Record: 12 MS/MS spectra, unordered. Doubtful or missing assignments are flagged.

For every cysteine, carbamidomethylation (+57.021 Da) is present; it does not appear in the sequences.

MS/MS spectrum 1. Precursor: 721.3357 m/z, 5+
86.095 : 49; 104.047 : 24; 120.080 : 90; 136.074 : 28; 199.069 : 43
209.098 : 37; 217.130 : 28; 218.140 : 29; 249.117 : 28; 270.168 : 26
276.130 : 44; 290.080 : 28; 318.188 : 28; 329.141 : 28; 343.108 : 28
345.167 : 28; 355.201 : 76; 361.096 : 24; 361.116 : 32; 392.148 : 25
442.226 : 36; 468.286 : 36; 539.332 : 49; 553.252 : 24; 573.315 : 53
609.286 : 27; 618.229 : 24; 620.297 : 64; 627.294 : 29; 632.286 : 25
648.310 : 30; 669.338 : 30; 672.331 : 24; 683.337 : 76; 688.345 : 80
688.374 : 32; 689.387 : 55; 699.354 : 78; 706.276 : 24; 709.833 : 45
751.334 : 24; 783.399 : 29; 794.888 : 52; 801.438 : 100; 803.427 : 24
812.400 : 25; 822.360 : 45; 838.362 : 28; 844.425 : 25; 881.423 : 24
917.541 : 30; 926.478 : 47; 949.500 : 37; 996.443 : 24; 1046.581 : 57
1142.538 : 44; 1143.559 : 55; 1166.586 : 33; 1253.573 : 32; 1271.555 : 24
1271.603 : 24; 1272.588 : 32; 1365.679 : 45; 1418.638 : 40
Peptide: FQSSAVM[Oxidation]ALQEACEAYLVGLFEDTNLCAIHAK (prob. 90%)
Modified residues: oxidation on M7
Backbone bonds with an ion: 13 of 31
Source protein: Histone H3.1 (H3C1, P68431)
Organism: Homo sapiens
Identified fragments: 86.095 is imm. L/I; 120.080 is imm. F; 136.074 is imm. Y; 270.168 is y5^2; 276.130 is b2; 329.141 is internal-QEA; 355.201 is y3; 361.116 is internal-EAC; 442.226 is internal-ALQE; 468.286 is y4; 539.332 is y5; 620.297 is b6; 627.294 is y11-H2O^2; 699.354 is y6; 709.833 is y12^2; 794.888 is y14^2; 838.362 is b8; 844.425 is y15^2; 926.478 is y8; 1142.538 is y10; 1253.573 is y11-H2O; 1271.603 is y11; 1418.638 is y12

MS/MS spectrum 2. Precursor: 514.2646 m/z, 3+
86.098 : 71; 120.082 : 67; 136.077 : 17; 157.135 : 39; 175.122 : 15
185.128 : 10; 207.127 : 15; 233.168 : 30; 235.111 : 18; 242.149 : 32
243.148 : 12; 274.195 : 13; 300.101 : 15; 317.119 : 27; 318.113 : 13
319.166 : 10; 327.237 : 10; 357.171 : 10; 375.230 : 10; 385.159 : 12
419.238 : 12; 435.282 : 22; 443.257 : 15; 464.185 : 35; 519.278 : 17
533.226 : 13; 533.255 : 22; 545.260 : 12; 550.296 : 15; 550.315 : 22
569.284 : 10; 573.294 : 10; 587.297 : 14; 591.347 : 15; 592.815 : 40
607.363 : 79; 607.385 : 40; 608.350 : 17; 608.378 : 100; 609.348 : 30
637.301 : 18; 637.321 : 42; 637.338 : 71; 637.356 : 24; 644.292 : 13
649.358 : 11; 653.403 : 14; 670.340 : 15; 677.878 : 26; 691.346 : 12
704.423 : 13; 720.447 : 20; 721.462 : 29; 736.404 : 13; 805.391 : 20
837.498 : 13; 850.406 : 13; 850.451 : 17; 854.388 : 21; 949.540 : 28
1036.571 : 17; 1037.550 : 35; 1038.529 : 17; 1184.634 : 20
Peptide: FLGTSGQNVSDIFR (prob. 90%)
Modified residues: none
Backbone bonds with an ion: 7 of 13
Source protein: DNA polymerase delta subunit 2 (POLD2, P49005)
Organism: Homo sapiens
Identified fragments: 86.098 is imm. L/I; 120.082 is imm. F; 175.122 is y1; 233.168 is a2; 243.148 is b2-H2O; 319.166 is y5^2; 419.238 is b4; 435.282 is y3; 550.296 is y4; 637.338 is y5; 691.346 is b7; 736.404 is y6; 805.391 is b8; 850.451 is y7

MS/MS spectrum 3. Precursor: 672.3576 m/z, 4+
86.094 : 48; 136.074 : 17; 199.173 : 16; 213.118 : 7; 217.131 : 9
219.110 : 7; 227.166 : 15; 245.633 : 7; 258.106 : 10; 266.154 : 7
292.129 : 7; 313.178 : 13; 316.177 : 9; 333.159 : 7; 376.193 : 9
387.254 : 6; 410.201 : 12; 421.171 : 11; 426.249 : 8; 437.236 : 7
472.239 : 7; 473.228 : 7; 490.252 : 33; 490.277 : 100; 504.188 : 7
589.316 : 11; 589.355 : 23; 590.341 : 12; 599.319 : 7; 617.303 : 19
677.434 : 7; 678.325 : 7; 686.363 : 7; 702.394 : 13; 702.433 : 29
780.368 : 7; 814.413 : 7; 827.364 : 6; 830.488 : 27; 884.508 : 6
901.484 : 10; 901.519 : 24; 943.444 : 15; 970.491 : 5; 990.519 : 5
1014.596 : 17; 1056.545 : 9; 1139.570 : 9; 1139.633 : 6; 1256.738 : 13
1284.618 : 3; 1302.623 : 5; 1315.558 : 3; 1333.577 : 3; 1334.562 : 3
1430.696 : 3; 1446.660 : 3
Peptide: LLSTDSPPASGLYQEILAQLVPFAR (prob. 90%)
Modified residues: none
Backbone bonds with an ion: 8 of 24
Source protein: Nucleolar pre-ribosomal-associated protein 1 (URB1, O60287)
Organism: Homo sapiens
Identified fragments: 86.094 is imm. L/I; 136.074 is imm. Y; 258.106 is internal-QE; 292.129 is internal-YQ; 376.193 is y3-NH3; 410.201 is internal-PPASG; 421.171 is internal-YQE; 490.277 is y4; 589.316 is a6; 589.355 is y5; 617.303 is b6; 702.433 is y6; 830.488 is y7; 884.508 is y8-NH3; 901.519 is y8; 1014.596 is y9; 1256.738 is y11; 1430.696 is b14

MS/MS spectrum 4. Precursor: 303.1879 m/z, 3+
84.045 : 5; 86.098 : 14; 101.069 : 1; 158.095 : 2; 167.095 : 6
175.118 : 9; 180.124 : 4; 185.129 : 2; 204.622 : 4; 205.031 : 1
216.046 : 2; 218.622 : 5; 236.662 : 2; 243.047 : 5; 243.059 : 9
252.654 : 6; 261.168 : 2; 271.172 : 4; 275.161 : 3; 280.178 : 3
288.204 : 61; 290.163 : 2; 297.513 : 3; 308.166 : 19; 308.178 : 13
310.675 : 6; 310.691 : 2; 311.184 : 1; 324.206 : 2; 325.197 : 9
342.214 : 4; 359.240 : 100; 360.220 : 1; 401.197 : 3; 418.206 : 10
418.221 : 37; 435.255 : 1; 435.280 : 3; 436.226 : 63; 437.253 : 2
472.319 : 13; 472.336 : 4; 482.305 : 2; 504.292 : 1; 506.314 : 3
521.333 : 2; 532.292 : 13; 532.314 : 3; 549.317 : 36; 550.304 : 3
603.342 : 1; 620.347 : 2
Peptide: no peptide assigned

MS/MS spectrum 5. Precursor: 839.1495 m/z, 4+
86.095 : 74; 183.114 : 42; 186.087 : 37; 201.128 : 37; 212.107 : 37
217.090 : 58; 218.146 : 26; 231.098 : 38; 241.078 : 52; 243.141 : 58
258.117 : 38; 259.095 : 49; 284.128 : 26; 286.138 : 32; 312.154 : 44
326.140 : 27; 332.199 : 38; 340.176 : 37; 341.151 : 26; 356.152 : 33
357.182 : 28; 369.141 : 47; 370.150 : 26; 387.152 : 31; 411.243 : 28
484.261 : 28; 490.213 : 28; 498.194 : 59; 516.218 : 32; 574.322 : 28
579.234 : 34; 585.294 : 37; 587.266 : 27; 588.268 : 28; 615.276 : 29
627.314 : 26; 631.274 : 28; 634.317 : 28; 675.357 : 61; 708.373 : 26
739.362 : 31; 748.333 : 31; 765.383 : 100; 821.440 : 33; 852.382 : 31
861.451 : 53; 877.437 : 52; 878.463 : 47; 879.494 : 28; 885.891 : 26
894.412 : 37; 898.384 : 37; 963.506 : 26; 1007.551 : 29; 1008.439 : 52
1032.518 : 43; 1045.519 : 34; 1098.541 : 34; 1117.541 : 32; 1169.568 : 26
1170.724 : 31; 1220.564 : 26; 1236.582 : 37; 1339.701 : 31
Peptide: EEQEVQATLESEEVDLNAGLHGNWTLENAK (prob. 90%)
Modified residues: none
Backbone bonds with an ion: 11 of 29
Source protein: ATP-dependent RNA helicase A (DHX9, Q08211)
Organism: Homo sapiens
Identified fragments: 86.095 is imm. L/I; 201.128 is y2-NH3; 218.146 is y2; 231.098 is a2; 241.078 is b2-H2O; 259.095 is b2; 332.199 is y3; 369.141 is b3-H2O; 387.152 is b3; 498.194 is b4-H2O; 574.322 is y5; 585.294 is y10^2; 587.266 is a5; 615.276 is b5; 675.357 is y6; 861.451 is y7; 898.384 is b8-NH3; 1032.518 is y9; 1169.568 is y10; 1339.701 is y12

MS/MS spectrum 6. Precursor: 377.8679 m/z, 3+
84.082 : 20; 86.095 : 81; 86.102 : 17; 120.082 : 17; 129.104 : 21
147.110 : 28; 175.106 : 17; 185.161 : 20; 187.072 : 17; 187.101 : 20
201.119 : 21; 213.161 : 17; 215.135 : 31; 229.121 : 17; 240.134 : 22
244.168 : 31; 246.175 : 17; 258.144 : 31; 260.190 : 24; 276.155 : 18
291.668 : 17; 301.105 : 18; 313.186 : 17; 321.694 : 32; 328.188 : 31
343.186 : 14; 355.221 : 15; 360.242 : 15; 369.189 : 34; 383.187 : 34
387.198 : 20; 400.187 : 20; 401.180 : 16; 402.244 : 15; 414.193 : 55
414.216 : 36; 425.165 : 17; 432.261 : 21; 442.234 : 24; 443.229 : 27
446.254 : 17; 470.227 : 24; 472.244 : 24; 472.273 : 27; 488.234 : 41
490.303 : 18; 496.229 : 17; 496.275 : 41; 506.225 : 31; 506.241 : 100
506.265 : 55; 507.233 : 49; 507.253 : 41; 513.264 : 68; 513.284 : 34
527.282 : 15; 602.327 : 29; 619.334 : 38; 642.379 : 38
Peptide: VLDNAIETEK (prob. 99%)
Modified residues: none
Backbone bonds with an ion: 7 of 9
Source protein: Spectrin beta chain, non-erythrocytic 1 (SPTBN1, Q01082)
Organism: Homo sapiens
Identified fragments: 84.082 is imm. K-NH3; 86.095 is imm. L/I; 129.104 is y1-H2O; 147.110 is y1; 213.161 is b2; 258.144 is y2-H2O; 276.155 is y2; 328.188 is b3; 442.234 is b4; 488.234 is y4-H2O; 506.241 is y4; 513.264 is b5; 619.334 is y5

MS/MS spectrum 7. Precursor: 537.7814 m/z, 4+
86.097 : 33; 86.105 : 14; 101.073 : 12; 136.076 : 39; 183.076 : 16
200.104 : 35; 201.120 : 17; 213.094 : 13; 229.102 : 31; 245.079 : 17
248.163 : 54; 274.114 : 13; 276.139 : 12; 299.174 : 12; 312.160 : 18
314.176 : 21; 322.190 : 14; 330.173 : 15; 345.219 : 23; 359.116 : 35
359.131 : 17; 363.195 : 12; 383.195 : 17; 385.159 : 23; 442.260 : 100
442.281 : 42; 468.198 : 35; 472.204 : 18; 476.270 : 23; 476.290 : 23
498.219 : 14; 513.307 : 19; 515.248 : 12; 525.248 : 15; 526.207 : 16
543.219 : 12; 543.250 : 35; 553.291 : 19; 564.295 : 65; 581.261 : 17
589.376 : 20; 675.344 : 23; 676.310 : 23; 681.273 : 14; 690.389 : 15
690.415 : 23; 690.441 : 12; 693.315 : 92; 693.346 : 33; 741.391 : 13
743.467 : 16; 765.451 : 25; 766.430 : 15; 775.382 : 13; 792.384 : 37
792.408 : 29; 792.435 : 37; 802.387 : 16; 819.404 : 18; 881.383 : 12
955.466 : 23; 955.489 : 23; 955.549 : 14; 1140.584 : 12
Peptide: AQLSDYSDIVTTLDLAPPTK (prob. 90%)
Modified residues: none
Backbone bonds with an ion: 7 of 19
Source protein: Double-strand-break repair protein rad21 homolog (RAD21, O60216)
Organism: Homo sapiens
Identified fragments: 86.097 is imm. L/I; 101.073 is imm. Q; 136.076 is imm. Y; 183.076 is b2-NH3; 200.104 is b2; 248.163 is y2; 345.219 is y3; 383.195 is b4-NH3; 442.260 is y4; 498.219 is b5-NH3; 513.307 is y5; 515.248 is b5; 955.549 is y9

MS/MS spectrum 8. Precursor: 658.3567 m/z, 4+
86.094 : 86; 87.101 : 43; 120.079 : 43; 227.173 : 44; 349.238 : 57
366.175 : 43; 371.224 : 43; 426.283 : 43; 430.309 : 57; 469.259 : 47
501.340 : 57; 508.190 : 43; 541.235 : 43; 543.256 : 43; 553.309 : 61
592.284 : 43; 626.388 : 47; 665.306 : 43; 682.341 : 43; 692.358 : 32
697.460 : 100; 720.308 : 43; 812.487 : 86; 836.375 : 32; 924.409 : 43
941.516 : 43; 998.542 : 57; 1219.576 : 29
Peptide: FYTENGVLLLAQLLNEDPVLQLK (prob. 60%)
Identified fragments: 86.094 is imm. L/I; 120.079 is imm. F; 227.173 is internal-LL; 349.238 is y6^2; 371.224 is y3-NH3; 501.340 is y4; 541.235 is b4; 697.460 is y6; 812.487 is y7; 941.516 is y8

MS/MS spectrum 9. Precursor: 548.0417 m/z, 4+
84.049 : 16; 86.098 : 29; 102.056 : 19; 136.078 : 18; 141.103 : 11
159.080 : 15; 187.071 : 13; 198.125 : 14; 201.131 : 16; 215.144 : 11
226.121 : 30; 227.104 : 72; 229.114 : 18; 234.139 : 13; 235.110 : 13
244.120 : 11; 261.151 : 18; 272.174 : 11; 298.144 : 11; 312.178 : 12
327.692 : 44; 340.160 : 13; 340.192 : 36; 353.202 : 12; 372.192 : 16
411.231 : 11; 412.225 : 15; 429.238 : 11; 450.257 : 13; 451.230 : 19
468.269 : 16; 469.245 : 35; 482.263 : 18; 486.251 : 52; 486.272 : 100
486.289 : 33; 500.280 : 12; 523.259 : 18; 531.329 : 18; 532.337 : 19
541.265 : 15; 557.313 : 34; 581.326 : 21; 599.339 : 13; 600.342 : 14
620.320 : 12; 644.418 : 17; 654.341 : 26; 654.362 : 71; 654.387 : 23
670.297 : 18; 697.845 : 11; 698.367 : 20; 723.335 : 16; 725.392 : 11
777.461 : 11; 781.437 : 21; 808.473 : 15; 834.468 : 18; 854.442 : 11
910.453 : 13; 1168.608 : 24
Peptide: LDVTLGPVPEIGGSEAPAPQNK (prob. 99%)
Modified residues: none
Backbone bonds with an ion: 11 of 21
Source protein: Probable rRNA-processing protein EBP2 (EBNA1BP2, Q99848)
Organism: Homo sapiens
Identified fragments: 86.098 is imm. L/I; 102.056 is imm. E; 229.114 is b2; 261.151 is y2; 372.192 is y3-NH3; 411.231 is b4-H2O; 429.238 is b4; 469.245 is y4-NH3; 486.272 is y4; 541.265 is internal-PEIGGS; 557.313 is y5; 581.326 is b6-H2O; 599.339 is b6; 654.362 is y6; 697.845 is y14^2; 725.392 is y7; 777.461 is b8-H2O; 854.442 is y8; 1168.608 is y12

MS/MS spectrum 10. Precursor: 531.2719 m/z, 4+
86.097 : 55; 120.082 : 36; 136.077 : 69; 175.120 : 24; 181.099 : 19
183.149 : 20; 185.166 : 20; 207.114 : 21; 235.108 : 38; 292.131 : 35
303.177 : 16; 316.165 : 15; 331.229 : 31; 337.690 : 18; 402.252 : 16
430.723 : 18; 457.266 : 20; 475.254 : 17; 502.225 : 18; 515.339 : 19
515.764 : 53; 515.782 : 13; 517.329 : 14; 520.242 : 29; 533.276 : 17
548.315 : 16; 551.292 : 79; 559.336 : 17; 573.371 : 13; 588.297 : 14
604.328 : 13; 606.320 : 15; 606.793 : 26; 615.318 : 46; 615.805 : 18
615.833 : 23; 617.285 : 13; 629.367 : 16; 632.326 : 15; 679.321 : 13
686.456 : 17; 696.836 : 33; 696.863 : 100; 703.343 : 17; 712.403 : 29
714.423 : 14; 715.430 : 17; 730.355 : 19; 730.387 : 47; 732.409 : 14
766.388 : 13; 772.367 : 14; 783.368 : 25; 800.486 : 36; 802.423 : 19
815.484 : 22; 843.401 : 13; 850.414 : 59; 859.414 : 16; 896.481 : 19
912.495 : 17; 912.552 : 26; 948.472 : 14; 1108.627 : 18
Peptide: VSFADPIYQAGLADDIDRR (prob. 99%)
Modified residues: none
Backbone bonds with an ion: 10 of 18
Source protein: Telomere-associated protein RIF1 (RIF1, Q5UIP0)
Organism: Homo sapiens
Identified fragments: 86.097 is imm. L/I; 120.082 is imm. F; 136.077 is imm. Y; 175.120 is y1; 207.114 is internal-SF-CO; 235.108 is internal-SF; 292.131 is internal-YQ; 316.165 is b3-H2O; 430.723 is y7^2; 502.225 is b5-H2O; 515.764 is y9^2; 520.242 is b5; 551.292 is y10^2; 559.336 is y4; 606.320 is y11-H2O^2; 606.793 is y11-NH3^2; 615.318 is y11^2; 617.285 is b6; 696.836 is y12^2; 730.387 is b7; 772.367 is y6-NH3; 843.401 is y7-NH3; 850.414 is y15-H2O^2; 859.414 is y15^2

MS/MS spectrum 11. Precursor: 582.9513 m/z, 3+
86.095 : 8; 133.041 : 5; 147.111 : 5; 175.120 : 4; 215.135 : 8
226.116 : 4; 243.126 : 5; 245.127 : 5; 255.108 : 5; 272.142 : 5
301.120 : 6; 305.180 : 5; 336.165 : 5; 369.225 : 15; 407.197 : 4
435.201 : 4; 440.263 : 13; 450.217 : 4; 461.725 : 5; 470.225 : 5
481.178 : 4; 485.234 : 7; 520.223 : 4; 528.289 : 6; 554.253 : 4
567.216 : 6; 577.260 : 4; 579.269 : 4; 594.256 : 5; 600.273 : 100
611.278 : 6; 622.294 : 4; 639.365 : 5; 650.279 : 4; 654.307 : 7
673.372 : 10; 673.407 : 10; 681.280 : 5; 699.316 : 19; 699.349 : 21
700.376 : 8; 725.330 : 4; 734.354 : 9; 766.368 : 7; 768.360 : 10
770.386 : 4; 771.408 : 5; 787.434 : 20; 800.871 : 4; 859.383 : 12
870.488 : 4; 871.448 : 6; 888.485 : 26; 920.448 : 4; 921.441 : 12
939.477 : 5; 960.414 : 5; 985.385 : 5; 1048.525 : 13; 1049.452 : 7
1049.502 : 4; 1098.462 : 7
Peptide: DRVNDVCTNGQDLIK (prob. 90%)
Modified residues: only the fixed ones
Backbone bonds with an ion: 6 of 14
Source protein: Spectrin alpha chain, non-erythrocytic 1 (SPTAN1, Q13813)
Organism: Homo sapiens
Identified fragments: 86.095 is imm. L/I; 147.111 is y1; 243.126 is b4^2; 255.108 is b2-NH3; 600.273 is b5; 699.349 is b6; 787.434 is y7; 800.871 is b14^2; 859.383 is b7; 871.448 is y8-NH3; 888.485 is y8; 960.414 is b8; 1048.525 is y9

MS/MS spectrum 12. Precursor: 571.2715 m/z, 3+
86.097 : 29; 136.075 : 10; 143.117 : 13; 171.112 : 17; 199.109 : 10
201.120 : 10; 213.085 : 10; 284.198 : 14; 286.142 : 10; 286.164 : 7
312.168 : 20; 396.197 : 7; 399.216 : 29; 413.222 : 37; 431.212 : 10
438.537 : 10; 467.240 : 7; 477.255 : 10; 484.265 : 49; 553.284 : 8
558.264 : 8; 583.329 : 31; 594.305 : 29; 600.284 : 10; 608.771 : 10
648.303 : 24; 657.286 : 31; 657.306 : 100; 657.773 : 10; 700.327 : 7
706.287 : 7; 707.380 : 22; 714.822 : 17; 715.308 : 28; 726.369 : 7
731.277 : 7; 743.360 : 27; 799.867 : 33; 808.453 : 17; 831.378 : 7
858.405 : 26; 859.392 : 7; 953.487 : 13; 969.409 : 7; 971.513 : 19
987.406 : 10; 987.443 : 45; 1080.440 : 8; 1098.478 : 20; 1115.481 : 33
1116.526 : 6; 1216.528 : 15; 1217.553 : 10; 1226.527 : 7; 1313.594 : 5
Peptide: LGLDPTQEDCVATHR (prob. 99%)
Modified residues: only the fixed ones
Backbone bonds with an ion: 12 of 14
Source protein: Hexokinase-2 (HK2, P52789)
Organism: Homo sapiens
Identified fragments: 86.097 is imm. L/I; 143.117 is a2; 171.112 is b2; 199.109 is internal-PT; 284.198 is b3; 286.142 is internal-GLD; 396.197 is y3-NH3; 399.216 is b4; 413.222 is y3; 467.240 is y4-NH3; 484.265 is y4; 583.329 is y5; 608.771 is y10^2; 648.303 is y11-H2O^2; 657.306 is y11^2; 706.287 is y12-NH3^2; 707.380 is b7-H2O; 714.822 is y12^2; 743.360 is y6; 799.867 is y14^2; 858.405 is y7; 969.409 is y8-H2O; 987.443 is y8; 1098.478 is y9-NH3; 1115.481 is y9; 1216.528 is y10; 1313.594 is y11

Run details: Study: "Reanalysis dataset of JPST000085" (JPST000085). Species sampled: Homo sapiens. Deep single-shot proteome profiling of a human induced pluripotent stem cell line using a two-meter monolithic silica C18 capillary column without prefractionation. There are no experimental groups; runs appear to be repeated analyses of three samples. The proteins were cleaved with trypsin. Acquisition was done on TripleTOF 5600.